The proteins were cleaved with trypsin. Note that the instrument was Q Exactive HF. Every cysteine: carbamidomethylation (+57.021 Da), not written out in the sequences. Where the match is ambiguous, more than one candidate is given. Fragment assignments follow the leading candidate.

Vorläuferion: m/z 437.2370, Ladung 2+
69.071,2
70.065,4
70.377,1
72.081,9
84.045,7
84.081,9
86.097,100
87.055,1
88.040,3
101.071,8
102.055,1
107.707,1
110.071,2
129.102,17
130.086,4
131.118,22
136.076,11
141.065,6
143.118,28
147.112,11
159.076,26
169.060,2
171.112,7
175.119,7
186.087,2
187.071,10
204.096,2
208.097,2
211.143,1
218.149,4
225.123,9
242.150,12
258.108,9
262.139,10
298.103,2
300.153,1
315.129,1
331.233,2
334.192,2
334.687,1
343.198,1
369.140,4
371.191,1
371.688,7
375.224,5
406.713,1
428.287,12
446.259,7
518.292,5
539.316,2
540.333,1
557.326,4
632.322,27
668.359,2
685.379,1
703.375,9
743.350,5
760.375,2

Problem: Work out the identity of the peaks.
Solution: imm. L/I at 86.097; y_6 at 632.322; internal-GE-CO at 159.076; y_1-H2O at 129.102; b_2 at 242.150; y_1 at 147.112; internal-GE at 187.071; y_2 at 262.139; b_2-NH3 at 225.123; imm. K-NH3 at 84.081; internal-GEA at 258.108; imm. Q at 101.071; y_7-H2O++ at 371.688; imm. E-H2O at 84.045; y_4 at 446.259; y_7-NH3 at 743.350; y_3 at 375.224; y_1-NH3 at 130.086; imm. D at 88.040; internal-GE-H2O at 169.060; internal-QG at 186.087; y_7 at 760.375; internal-QGE at 315.129; internal-ALD at 300.153; internal-GEAL at 371.191; imm. E at 102.055

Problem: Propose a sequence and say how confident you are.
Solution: IQGEALDK, 99%

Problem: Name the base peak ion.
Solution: mz=86.097; ion=imm. L/I; description=the immonium ion of leucine or isoleucine

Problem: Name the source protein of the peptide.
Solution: Malate dehydrogenase (100119291, A0A7M7G6L7), residues 111 to 118.

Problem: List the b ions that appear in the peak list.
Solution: b2.